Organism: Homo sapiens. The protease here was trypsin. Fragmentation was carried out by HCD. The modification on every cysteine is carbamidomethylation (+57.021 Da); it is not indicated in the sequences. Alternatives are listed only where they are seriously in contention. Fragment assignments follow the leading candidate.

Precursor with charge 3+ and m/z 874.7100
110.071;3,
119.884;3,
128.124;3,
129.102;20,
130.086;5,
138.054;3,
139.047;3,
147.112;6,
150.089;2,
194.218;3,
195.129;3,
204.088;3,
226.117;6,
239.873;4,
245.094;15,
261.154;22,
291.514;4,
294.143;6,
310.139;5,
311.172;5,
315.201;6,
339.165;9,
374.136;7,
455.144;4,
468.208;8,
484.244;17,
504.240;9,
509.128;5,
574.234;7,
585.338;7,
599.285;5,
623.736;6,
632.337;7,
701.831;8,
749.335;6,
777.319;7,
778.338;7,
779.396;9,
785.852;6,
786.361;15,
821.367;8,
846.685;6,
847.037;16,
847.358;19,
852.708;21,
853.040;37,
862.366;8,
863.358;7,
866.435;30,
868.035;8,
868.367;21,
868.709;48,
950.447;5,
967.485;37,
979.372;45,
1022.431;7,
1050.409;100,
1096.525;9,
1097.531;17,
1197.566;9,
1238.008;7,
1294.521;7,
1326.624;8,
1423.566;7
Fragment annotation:
- y1, 147.112
- y2, 261.154
- y4, 504.240
- y5, 632.337
- y6, 779.396
- y7, 866.435
- y8, 967.485
- y8++, 484.244
- y9, 1096.525
- y10, 1197.566
- y10++, 599.285
- y11, 1326.624
- y1-H2O, 129.102
- y1-NH3, 130.086
- y8-NH3, 950.447
- y15-NH3++, 862.366
- b3-H2O, 339.165
- b4-H2O, 468.208
- b7-H2O, 777.319
- b9-H2O, 979.372
- b10-H2O, 1050.409
- b11-H2O++, 574.234
- p-H2O+++, 868.709
- Imm-H, 110.071
Candidates:
* Q[Deamidated]NLEGDHSDAPMETETSFKNENK, probability 55%
* QN[Deamidated]LEGDHSDAPMETETSFKNENK, probability 30%
These differ only in where the modification sits.
Organism: Homo sapiens | Precursor neutral mass: 2621.108 Da